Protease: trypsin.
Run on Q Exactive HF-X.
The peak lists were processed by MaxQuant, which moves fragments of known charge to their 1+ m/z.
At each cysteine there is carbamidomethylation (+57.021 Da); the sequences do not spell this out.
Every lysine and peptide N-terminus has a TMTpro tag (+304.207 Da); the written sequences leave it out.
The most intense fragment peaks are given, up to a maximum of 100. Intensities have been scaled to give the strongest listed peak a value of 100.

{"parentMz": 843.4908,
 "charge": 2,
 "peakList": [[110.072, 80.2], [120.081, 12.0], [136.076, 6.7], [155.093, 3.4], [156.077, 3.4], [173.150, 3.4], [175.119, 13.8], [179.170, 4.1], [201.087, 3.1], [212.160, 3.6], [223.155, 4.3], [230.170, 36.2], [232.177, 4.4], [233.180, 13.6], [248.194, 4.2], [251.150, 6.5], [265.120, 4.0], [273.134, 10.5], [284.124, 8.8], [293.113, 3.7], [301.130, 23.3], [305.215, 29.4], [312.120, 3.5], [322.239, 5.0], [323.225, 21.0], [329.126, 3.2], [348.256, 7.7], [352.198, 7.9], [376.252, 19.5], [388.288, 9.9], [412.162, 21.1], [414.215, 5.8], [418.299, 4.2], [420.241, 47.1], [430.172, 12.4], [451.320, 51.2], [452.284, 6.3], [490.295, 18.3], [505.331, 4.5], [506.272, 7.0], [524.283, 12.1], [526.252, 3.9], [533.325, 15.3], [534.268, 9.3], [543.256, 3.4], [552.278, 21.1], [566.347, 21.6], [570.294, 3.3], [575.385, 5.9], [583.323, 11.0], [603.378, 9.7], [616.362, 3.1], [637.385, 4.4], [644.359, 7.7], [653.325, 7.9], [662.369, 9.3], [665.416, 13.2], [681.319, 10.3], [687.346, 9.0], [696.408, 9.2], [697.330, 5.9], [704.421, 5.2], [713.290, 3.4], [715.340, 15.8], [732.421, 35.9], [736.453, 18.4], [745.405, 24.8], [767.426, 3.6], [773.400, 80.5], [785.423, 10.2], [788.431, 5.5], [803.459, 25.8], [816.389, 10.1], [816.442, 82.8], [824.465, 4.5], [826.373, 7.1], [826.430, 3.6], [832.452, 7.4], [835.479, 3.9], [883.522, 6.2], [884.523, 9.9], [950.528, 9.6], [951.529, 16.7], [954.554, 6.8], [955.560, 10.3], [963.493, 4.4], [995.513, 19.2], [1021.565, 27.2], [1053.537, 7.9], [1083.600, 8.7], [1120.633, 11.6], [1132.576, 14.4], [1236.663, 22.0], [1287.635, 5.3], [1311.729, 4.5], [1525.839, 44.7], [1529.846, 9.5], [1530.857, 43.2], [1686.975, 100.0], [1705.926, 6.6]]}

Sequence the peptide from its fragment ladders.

The uncharged mass of the precursor at m/z 843.4908 (2+) is 1684.967 Da.

Beginning at water plus a proton (19.018), read the y ions from the C-terminus:
y1 451.320: +432.302 = K(+304.21)
y2 566.347: +115.027 = D
y3 665.416: +99.069 = V
y4 736.453: +71.037 = A
y5 883.522: +147.069 = F
y6 954.554: +71.032 = A
y7 1083.600: +129.046 = E
Difference between MH+ and the last y ion: 602.37 = a gap, not read here

The b series is read from the N-terminus and starts from a proton (1.007):
b1 376.252: +375.245 = A with the terminal +304.21
b2 490.295: +114.043 = N
b3 603.378: +113.083 = L/I
b4 732.421: +129.043 = E
b5 803.459: +71.038 = A
b6 950.528: +147.069 = F
b7 1021.565: +71.037 = A
b8 1120.633: +99.068 = V
Remainder from the last b ion to MH+ minus water: 547.33 = tentatively D + K(+304.21), order unknown

Sequence matched: ANLEAFAVDK (theoretical mass 1684.965 Da). The mass differences alone cannot distinguish L from I.

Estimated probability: 0.99
Assigned peaks: Imm-F = 120.081; cleaved tag = 305.215; a1 = 348.256; b1 = 376.252; y1 = 451.320; b2 = 490.295; y2 = 566.347; a3 = 575.385; b3 = 603.378; y3 = 665.416; b4 = 732.421; y4 = 736.453; b5 = 803.459; y5 = 883.522; b6 = 950.528; y6 = 954.554; b7 = 1021.565; y7 = 1083.600; b8 = 1120.633